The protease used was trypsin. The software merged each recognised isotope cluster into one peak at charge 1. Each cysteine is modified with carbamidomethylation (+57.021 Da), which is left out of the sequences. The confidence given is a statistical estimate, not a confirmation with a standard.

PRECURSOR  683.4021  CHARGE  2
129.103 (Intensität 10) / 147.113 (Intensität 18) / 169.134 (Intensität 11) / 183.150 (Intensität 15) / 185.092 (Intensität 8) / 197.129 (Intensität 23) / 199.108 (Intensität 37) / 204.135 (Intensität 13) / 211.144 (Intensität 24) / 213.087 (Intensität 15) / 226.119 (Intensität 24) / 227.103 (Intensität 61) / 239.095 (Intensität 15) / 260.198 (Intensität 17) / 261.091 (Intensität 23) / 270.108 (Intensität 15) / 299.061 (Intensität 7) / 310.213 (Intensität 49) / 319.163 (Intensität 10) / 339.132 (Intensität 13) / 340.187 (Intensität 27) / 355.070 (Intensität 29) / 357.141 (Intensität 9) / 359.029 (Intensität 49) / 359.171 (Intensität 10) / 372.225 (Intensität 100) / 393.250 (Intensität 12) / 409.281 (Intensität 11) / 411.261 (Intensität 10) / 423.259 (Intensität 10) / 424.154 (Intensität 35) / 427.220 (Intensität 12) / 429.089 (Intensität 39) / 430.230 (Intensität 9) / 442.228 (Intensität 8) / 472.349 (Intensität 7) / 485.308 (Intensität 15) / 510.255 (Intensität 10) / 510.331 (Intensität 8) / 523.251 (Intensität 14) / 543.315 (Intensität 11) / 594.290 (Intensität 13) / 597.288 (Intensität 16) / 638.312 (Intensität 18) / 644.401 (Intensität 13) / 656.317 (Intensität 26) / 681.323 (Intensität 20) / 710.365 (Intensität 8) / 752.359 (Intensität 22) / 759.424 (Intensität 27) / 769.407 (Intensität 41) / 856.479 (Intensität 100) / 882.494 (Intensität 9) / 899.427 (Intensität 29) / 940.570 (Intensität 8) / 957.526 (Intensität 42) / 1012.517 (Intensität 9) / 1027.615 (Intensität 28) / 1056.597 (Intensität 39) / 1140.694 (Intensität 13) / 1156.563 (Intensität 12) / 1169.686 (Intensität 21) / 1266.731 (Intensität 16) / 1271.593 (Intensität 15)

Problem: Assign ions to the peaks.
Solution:
y1-H2O	129.10
y1	147.11
a2	169.13
b2	197.13
y2	260.20
int. PN[Deamidated]G	270.11
b3	310.21
b4	409.28
int. PLVT	411.26
y4	472.35
b5	510.33
int. PN[Deamidated]GDVL	597.29
y6	644.40
y7	759.42
y8	856.48
y9	957.53
y10	1056.60
y11	1169.69
y12	1266.73

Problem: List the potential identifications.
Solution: VPLVTPN[Deamidated]GDVLIK (prob. 99%)

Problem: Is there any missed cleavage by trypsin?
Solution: No site was missed.

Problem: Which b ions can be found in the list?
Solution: b2, b3, b4 and b5.